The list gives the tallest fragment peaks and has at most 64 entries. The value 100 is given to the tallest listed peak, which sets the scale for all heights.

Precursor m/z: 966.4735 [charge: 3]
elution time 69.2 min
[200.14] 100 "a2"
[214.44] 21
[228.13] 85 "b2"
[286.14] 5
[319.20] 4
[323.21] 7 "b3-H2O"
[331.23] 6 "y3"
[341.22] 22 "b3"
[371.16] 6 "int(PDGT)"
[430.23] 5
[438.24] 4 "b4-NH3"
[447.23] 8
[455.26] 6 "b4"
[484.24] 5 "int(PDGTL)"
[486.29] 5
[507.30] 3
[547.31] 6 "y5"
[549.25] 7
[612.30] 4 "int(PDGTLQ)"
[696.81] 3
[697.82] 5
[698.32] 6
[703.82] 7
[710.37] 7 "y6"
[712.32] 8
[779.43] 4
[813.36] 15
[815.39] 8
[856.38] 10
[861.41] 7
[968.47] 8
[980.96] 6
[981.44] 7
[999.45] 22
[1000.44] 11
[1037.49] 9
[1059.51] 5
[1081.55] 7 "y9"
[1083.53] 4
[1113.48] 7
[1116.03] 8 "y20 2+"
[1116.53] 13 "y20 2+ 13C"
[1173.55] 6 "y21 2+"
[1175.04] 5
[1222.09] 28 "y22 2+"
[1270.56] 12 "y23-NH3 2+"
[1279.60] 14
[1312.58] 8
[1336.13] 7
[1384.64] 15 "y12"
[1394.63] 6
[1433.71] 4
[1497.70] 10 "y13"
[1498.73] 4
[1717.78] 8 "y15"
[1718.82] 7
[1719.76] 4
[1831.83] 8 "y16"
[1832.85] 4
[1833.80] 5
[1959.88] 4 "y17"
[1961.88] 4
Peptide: NIINPDGTLQNGYIMGDKNEYSELAK, 0.99
Mods: none
Molecular formula: C125H197N33O44S
Theoretical neutral mass: 2896.3913 Da
Precursor mass error: +2.5 ppm
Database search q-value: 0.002
Protein's organism: Plasmodium falciparum
Stretches of unproven order: N1-I2, G7-L9, G12-Y13, M15-D17, K18-E20, S22-E23, L24-K26

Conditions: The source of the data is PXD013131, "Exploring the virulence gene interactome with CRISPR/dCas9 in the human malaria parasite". The sample under study is from Plasmodium falciparum 3D7. Formaldehyde cross-linked ring-stage parasites, nuclear chromatin sonicated, anti-HA immunoprecipitation of dCas9-3HA, on-bead trypsin/LysC digestion, C18 StageTip desalting; nanoLC-MS/MS data-dependent label-free on Q Exactive HF-X. Sample conditions: strain: 3D7. The digesting enzyme was trypsin. These are HCD spectra acquired on Q Exactive HF-X.